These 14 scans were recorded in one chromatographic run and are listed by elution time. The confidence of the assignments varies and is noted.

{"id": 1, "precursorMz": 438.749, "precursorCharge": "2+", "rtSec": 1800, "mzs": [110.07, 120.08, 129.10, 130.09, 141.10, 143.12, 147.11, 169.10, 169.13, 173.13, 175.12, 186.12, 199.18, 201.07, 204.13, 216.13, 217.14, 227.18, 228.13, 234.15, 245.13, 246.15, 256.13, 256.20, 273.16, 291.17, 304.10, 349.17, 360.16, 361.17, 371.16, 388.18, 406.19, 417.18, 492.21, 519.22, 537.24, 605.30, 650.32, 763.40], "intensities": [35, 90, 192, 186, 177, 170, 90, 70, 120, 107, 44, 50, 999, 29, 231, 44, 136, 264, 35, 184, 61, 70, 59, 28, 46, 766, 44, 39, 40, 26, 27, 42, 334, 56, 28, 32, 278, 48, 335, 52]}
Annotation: 147.11 y_1 +K, 234.15 y_2 +S, 406.19 y_3 +D[+57.0215], 537.24 y_4 +M, 650.32 y_5 +I, 763.40 y_6 +I, 227.18 b_2 +II, 129.10 y_1-H2O, 130.09 y_1-NH3, 216.13 y_2-H2O, 388.18 y_3-H2O, 519.22 y_4-H2O, 199.18 a_2, 217.14 internal-IM-CO, 245.13 internal-IM, 304.10 internal-MD[+57.0215], 417.18 internal-IMD[+57.0215]
Proposed peptides:
  IIIMD[+57.0215]SK [70%]
  none of these [30%]
Observed mass: 875.483 Da

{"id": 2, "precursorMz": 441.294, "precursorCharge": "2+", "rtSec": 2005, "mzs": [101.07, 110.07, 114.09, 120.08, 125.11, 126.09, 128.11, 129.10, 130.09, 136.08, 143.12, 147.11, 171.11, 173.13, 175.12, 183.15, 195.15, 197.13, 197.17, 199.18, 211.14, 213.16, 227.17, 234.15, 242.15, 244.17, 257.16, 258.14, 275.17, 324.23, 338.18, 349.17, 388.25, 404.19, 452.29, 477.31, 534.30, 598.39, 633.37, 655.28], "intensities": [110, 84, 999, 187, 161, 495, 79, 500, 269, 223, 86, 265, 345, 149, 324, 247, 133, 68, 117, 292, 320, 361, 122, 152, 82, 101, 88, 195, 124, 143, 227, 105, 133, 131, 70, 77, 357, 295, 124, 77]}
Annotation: 147.11 y_1 +K, 275.17 y_2 +Q, 388.25 y_3 +I, 598.39 y_5 +PI, 171.11 b_1 +[+42.0106]-K, 129.10 y_1-H2O, 130.09 y_1-NH3, 257.16 y_2-H2O, 258.14 y_2-NH3, 477.31 b_4-NH3, 143.12 a_1, 324.23 internal-LPI, 452.29 internal-PIIQ, 101.07 immonium Q
Proposed peptides:
  [+42.0106]-KLPIIQK [90%]
Chemical formula: C42H76N10O10; Observed mass: 880.573 Da

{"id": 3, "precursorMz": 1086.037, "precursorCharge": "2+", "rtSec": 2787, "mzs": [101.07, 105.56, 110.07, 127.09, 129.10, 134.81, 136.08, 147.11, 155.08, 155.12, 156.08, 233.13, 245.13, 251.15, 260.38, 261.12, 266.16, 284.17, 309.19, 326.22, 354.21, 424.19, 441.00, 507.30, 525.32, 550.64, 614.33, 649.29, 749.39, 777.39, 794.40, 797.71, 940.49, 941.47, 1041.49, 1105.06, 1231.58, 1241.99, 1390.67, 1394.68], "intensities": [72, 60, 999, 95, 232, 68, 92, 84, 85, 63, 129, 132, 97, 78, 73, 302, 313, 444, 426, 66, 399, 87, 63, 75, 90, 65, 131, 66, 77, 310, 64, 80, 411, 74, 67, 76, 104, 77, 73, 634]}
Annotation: 147.11 y_1 +K, 284.17 y_2 +H, 525.32 y_4 +QL, 940.49 y_9, 1394.68 y_13, 354.21 b_4, 614.33 b_6 +P[+15.9949]F, 777.39 b_7 +Y, 1231.58 b_11, 129.10 y_1-H2O, 266.16 y_2-H2O, 507.30 y_4-H2O, 326.22 a_4, 127.09 internal-GP-CO, 155.08 internal-GP, 233.13 internal-P[+15.9949]F-CO, 251.15 internal-LH, 261.12 internal-P[+15.9949]F, 424.19 internal-P[+15.9949]FY, 101.07 immonium Q, 110.07 immonium H, 136.08 immonium Y
Proposed peptides:
  KGPAP[+15.9949]FYPLEDGTAGEQLHK [35%]
  none of these [65%]
Observed mass: 2170.059 Da

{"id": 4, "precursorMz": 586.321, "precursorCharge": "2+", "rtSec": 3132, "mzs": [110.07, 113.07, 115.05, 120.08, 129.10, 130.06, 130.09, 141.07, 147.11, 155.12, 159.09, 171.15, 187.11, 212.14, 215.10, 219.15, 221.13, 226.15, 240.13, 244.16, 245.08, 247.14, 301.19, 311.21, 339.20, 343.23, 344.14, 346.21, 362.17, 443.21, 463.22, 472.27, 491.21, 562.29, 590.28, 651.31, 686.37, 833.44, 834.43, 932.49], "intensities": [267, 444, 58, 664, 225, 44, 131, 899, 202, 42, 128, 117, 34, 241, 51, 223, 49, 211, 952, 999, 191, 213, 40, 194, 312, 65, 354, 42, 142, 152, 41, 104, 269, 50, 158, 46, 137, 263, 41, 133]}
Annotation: 147.11 y_1 +K, 244.16 y_2 +P, 343.23 y_3 +V, 472.27 y_4 +E, 686.37 y_6 +VD, 833.44 y_7 +F, 932.49 y_8 +V, 141.07 b_2 +[+26.0157]-GG, 240.13 b_3 +V, 339.20 b_4 +V, 129.10 y_1-H2O, 130.09 y_1-NH3, 226.15 y_2-H2O, 113.07 a_2, 212.14 a_3, 311.21 a_4, 187.11 internal-VD-CO, 215.10 internal-VD, 219.15 internal-VF-CO, 245.08 internal-DE, 247.14 internal-VF, 344.14 internal-VDE, 346.21 internal-VVF, 362.17 internal-FVD, 443.21 internal-VDEV, 491.21 internal-FVDE, 120.08 immonium F
Proposed peptides:
  [+26.0157]-GGVVFVDEVPK [90%]
Observed mass: 1170.627 Da

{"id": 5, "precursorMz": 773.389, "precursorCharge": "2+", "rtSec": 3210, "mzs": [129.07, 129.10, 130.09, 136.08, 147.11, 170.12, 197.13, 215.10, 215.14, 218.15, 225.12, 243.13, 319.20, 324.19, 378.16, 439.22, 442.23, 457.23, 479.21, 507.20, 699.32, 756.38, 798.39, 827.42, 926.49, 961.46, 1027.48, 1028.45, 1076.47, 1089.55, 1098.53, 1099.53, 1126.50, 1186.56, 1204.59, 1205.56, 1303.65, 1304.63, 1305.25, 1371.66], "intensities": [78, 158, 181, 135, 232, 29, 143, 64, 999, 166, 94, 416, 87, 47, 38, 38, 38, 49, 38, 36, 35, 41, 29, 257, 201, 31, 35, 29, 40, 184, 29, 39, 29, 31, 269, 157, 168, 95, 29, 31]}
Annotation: none
Proposed peptides: unidentified
Observed mass: 1544.763 Da

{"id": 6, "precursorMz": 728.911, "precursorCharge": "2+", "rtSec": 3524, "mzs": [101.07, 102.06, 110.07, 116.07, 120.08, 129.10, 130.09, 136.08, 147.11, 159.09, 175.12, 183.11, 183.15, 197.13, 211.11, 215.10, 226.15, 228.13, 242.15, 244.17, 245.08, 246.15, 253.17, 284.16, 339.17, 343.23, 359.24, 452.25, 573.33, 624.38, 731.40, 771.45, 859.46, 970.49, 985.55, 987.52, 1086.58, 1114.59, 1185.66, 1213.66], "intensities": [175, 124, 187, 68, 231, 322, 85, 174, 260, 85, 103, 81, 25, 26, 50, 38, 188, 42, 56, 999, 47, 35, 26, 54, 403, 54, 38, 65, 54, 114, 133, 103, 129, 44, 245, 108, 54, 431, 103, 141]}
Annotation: 147.11 y_1 +K, 244.17 y_2 +P, 343.23 y_3 +V, 624.38 b_6, 771.45 b_7 +F, 985.55 b_9 +VD, 1114.59 b_10 +E, 1213.66 b_11 +V, 129.10 y_1-H2O, 130.09 y_1-NH3, 226.15 y_2-H2O, 1185.66 a_11, 197.13 internal-VP, 215.10 internal-VD, 245.08 internal-DE, 102.06 immonium E, 120.08 immonium F
Proposed peptides:
  [+42.0106]-LRGGVVFVDEVPK [45%]
  none of these [55%]
Observed mass: 1455.807 Da

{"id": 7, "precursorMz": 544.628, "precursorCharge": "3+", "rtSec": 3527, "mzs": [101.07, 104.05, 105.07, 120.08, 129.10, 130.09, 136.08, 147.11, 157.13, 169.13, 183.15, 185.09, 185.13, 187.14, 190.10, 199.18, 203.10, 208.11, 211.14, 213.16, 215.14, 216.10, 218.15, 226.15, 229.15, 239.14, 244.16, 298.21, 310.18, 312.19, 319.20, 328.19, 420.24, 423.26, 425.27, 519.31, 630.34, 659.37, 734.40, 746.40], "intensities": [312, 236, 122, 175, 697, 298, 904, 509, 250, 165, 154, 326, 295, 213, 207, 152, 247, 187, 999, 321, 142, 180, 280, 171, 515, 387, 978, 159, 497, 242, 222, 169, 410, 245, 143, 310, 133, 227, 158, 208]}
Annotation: none
Proposed peptides: unassigned
Observed mass: 1630.862 Da

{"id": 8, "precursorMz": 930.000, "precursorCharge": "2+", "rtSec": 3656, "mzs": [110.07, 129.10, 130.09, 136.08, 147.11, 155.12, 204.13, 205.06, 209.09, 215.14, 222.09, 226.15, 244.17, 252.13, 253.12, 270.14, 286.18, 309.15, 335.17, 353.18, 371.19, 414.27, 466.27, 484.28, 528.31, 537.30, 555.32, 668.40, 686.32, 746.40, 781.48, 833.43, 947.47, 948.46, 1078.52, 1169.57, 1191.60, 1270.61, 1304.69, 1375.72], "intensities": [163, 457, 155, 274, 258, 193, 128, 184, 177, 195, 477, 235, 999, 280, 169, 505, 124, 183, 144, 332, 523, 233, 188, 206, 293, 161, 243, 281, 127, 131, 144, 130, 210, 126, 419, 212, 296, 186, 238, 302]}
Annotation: 147.11 y_1 +K, 244.17 y_2 +P, 414.27 y_4 +GL, 746.40 y_8, 833.43 y_9 +S, 947.47 y_10 +N, 1078.52 y_11 +M, 1191.60 y_12 +I, 1304.69 y_13 +L, 1375.72 y_14 +A, 270.14 b_2 +[+26.0157]-DK, 371.19 b_3 +T, 484.28 b_4 +I, 555.32 b_5 +A, 668.40 b_6 +L, 781.48 b_7 +I, 129.10 y_1-H2O, 130.09 y_1-NH3, 226.15 y_2-H2O, 252.13 b_2-H2O, 253.12 b_2-NH3, 353.18 b_3-H2O, 466.27 b_4-H2O, 537.30 b_5-H2O, 215.14 internal-TI, 286.18 internal-TIA
Proposed peptides:
  [+26.0157]-DKTIALIMNSSGSTGLPK [85%]
  none of these [15%]
Observed mass: 1857.985 Da

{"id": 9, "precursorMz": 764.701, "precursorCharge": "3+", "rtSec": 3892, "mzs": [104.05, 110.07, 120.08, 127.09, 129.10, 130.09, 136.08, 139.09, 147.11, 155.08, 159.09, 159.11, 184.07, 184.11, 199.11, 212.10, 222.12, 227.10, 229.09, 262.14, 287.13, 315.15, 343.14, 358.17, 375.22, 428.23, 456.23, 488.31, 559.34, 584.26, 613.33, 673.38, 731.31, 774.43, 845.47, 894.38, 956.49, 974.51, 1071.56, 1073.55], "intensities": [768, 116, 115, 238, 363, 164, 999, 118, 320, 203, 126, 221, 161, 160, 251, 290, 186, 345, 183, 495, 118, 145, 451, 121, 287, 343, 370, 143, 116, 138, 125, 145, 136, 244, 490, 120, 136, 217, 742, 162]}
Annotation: 147.11 y_1 +K, 262.14 y_2 +D, 375.22 y_3 +I, 488.31 y_4 +L, 559.34 y_5 +A, 673.38 y_6 +N, 774.43 y_7 +T, 845.47 y_8 +A, 974.51 y_9 +E, 1071.56 y_10 +P, 212.10 b_2 +[+57.0215]-GP, 343.14 b_3 +M, 456.23 b_4 +I, 894.38 b_8, 129.10 y_1-H2O, 130.09 y_1-NH3, 956.49 y_9-H2O, 184.11 a_2, 315.15 a_3, 428.23 a_4, 199.11 internal-PE-CO, 227.10 internal-PE, 287.13 internal-ATN, 358.17 internal-ATNA, 584.26 internal-PEATNA, 104.05 immonium M, 136.08 immonium Y
Proposed peptides:
  [+57.0215]-GPMIMSGYVNNPEATNALIDK [75%]
  none of these [25%]
Observed mass: 2291.081 Da

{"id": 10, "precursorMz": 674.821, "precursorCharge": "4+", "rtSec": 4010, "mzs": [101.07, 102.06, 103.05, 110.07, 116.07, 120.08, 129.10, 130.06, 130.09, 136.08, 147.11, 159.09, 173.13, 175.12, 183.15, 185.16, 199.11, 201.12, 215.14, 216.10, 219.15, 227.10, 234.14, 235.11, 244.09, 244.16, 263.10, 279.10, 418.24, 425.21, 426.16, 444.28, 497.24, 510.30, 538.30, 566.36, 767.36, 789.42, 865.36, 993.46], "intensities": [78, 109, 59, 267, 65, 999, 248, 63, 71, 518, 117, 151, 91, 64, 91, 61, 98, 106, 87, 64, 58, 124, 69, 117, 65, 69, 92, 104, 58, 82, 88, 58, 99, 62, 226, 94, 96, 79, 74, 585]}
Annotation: 147.11 y_1 +K, 418.24 y_3 +RD, 767.36 y_6 +SFD, 993.46 y_8 +PE, 497.24 y_8²⁺, 201.12 b_2 +VT, 425.21 b_4 +SH, 538.30 b_5 +L, 789.42 b_8 +PPG, 129.10 y_1-H2O, 130.09 y_1-NH3, 173.13 a_2, 510.30 a_5, 199.11 internal-PE-CO, 216.10 internal-NE-CO, 227.10 internal-PE, 235.11 internal-SF, 244.09 internal-NE, 263.10 internal-DF, 279.10 internal-YD, 426.16 internal-YDF, 102.06 immonium E, 110.07 immonium H, 120.08 immonium F, 136.08 immonium Y
Proposed peptides:
  VTSHLPPGFNEYDFVPESFDRDK [90%]
Chemical formula: C123H174N30O39; Observed mass: 2695.255 Da

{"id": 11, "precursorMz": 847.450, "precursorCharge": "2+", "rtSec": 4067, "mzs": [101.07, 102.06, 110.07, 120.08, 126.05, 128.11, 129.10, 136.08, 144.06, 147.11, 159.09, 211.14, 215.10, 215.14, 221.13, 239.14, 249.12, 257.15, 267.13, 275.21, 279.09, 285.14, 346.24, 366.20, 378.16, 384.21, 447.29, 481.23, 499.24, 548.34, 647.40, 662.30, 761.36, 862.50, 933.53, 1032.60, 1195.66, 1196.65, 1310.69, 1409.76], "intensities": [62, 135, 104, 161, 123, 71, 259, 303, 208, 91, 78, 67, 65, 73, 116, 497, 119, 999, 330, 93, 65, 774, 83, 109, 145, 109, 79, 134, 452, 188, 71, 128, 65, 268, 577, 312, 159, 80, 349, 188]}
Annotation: 147.11 y_1 +K, 275.21 y_2 +K, 346.24 y_3 +A, 447.29 y_4 +T, 548.34 y_5 +T, 647.40 y_6 +V, 862.50 y_8 +SQ, 933.53 y_9 +A, 1032.60 y_10 +V, 1195.66 y_11 +Y, 1310.69 y_12 +D, 1409.76 y_13 +V, 285.14 b_2 +[+42.0106]-EI, 384.21 b_3 +V, 499.24 b_4 +D, 662.30 b_5 +Y, 129.10 y_1-H2O, 267.13 b_2-H2O, 366.20 b_3-H2O, 481.23 b_4-H2O, 144.06 a_1, 257.15 a_2, 215.10 internal-VD, 279.09 internal-DY, 378.16 internal-VDY, 101.07 immonium Q, 102.06 immonium E, 136.08 immonium Y
Proposed peptides:
  [+42.0106]-EIVDYVASQVTTAKK [80%]
  none of these [20%]
Observed mass: 1692.885 Da

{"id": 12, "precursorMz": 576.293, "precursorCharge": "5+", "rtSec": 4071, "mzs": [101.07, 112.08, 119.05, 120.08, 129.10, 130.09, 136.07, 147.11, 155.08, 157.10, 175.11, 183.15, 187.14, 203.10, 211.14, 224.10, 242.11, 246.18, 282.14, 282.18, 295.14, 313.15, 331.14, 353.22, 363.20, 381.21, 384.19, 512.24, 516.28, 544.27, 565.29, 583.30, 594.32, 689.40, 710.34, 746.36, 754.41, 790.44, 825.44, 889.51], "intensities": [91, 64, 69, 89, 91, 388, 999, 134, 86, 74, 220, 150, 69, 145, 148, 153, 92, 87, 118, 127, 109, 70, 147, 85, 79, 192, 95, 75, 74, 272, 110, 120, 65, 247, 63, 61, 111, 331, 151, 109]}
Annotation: 147.11 y_1 +K, 246.18 y_2 +V, 689.40 y_6, 790.44 y_7 +T, 889.51 y_8 +V, 203.10 b_2 +TT, 583.30 b_6, 746.36 b_7 +Y, 129.10 y_1-H2O, 130.09 y_1-NH3, 282.14 b_3-H2O, 565.29 b_6-H2O, 175.11 a_2, 155.08 internal-PG, 183.15 internal-PL-CO, 211.14 internal-PL, 224.10 internal-PGS-H2O, 242.11 internal-PGS, 282.18 internal-PLA, 313.15 internal-APGS, 331.14 internal-LGC[+57.0215], 381.21 internal-PPSV, 384.19 internal-PGSAA, 512.24 internal-PGSAAQ, 544.27 internal-PPSVY, 101.07 immonium Q, 136.07 immonium Y
Proposed peptides:
  TTPPSVYPLAPGSAAQTN[+0.9840]SM[+15.9949]VTLGC[+57.0215]LVK [35%]
  TTPPSVYPLAP[+15.9949]GSAAQTN[+0.9840]SMVTLGC[+57.0215]LVK [30%]
  TTPPSVYPLAPGSAAQ[+0.9840]TNSM[+15.9949]VTLGC[+57.0215]LVK [10%]
  TTPPSVYPLAPGSAAQTNSM[+15.9949]VTLGC[+57.0215]LVK picked at isotope +1 [5%]
  none of these [20%]
Observed mass: 2876.429 Da

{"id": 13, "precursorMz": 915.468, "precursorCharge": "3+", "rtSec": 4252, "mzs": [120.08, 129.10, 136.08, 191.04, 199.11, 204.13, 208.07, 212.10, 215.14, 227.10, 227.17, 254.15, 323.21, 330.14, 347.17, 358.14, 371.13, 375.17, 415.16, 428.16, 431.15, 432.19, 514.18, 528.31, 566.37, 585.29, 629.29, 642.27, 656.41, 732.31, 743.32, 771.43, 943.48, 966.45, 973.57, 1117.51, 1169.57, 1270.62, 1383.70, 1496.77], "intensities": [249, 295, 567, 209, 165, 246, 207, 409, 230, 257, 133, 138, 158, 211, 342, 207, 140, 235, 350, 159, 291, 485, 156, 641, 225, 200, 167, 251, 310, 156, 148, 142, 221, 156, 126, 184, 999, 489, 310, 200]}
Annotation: 204.13 y_2 +GK, 528.31 y_6, 656.41 y_7 +K, 771.43 y_8 +D, 943.48 y_10 +GD, 1169.57 y_12 +PE, 585.29 y_12²⁺, 1270.62 y_13 +T, 1383.70 y_14 +I, 212.10 b_2 +[+26.0157]-QG, 375.17 b_3 +Y, 432.19 b_4 +G, 129.10 y_1-H2O, 358.14 b_3-NH3, 415.16 b_4-NH3, 629.29 b_6-NH3, 1117.51 b_11-H2O, 347.17 a_3, 199.11 internal-TP, 215.14 internal-LT, 227.10 internal-PE, 227.17 internal-IL, 514.18 internal-PEGDD, 642.27 internal-PEGDDK, 136.08 immonium Y
Proposed peptides:
  [+26.0157]-QGYGLTETTSAILITPEGDDKPGAVGK [40%]
  none of these [60%]
Observed mass: 2743.382 Da

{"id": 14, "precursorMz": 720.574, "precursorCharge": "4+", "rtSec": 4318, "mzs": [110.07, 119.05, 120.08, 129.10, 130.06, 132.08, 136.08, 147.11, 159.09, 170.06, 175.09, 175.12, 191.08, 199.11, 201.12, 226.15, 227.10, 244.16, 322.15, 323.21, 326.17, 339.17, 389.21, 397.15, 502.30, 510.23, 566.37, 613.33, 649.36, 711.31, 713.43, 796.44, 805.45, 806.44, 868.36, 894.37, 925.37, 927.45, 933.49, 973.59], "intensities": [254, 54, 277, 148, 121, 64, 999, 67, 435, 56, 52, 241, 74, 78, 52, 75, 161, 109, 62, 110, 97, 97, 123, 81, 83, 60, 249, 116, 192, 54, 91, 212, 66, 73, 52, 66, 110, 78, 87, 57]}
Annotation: none
Proposed peptides: no confident match
Observed mass: 2878.267 Da

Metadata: Cleaved with trypsin. Instrument used: Q Exactive. Fragmentation used: HCD.